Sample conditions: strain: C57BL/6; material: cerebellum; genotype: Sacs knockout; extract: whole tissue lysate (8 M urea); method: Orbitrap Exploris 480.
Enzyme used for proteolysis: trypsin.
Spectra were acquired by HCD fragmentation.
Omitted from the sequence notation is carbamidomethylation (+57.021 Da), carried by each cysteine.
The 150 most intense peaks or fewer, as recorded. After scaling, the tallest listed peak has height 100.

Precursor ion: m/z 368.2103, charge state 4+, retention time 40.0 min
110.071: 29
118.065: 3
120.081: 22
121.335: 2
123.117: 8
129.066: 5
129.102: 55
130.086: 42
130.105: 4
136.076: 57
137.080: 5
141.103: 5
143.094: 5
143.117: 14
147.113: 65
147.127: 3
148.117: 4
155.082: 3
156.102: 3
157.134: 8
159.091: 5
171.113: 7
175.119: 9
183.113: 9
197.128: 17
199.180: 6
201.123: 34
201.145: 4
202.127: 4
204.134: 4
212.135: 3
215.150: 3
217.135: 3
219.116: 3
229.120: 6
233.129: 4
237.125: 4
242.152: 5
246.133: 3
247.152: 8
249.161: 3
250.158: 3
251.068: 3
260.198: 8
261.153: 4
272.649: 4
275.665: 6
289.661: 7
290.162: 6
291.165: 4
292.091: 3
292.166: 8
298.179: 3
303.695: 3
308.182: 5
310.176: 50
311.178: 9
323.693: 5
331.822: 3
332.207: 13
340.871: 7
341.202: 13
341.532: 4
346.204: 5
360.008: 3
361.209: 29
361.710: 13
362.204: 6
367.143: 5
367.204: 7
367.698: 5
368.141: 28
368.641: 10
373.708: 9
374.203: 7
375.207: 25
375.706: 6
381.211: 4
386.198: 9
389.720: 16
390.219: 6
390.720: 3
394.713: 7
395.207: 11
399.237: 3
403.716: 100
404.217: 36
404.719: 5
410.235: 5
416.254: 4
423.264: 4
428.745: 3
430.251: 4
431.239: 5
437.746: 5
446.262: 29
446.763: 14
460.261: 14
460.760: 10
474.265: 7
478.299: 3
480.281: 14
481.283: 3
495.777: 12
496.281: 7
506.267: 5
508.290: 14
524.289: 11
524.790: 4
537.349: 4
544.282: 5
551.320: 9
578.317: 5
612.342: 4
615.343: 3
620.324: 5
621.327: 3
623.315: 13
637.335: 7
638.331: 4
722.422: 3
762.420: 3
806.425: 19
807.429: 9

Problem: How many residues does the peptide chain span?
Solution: 13 amino acid residues.

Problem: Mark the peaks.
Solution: 147.113 -> y1 +K | 310.176 -> y2 +Y | 423.264 -> y3 +L | 212.135 -> y3^2 | 480.281 -> y4 +G | 551.320 -> y5 +A | 229.120 -> b2 +DL | 612.342 -> b5 +LRN | 375.207 -> b6^2 +H | 806.425 -> b7 +G | 403.716 -> b7^2 | 460.261 -> b8^2 +I | 495.777 -> b9^2 +A | 524.289 -> b10^2 +G | 129.102 -> y1-18 | 130.086 -> y1-17 | 292.166 -> y2-18 | 394.713 -> b7-18^2 | 395.207 -> b7-17^2 | 201.123 -> a2 | 129.066 -> int. AG | 143.117 -> int. GI-28 | 171.113 -> int. GI | 110.071 -> immonium H | 136.076 -> immonium Y | 130.105 -> y1-18 13C | 137.080 -> immonium Y 13C | 148.117 -> y1 13C | 202.127 -> a2 13C | 311.178 -> y2 13C | 375.706 -> b6^2 13C | 404.217 -> b7^2 13C | 404.719 -> b7^2 13C2 | 460.760 -> b8^2 13C | 481.283 -> y4 13C | 496.281 -> b9^2 13C | 524.790 -> b10^2 13C | 807.429 -> b7 13C

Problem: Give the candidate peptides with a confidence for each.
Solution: DLLRNHGIAGLYK
P(correct): 0.99
Also possible: none in contention

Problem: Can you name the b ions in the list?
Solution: b2, b5, b6, b7, b8, b9 and b10.

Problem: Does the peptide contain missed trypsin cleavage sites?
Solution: 1 left uncut: after R4.

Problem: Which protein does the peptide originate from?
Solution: Mitochondrial glutamate carrier 1 (Slc25a22, Q9D6M3, Mus musculus), residues 176 to 188.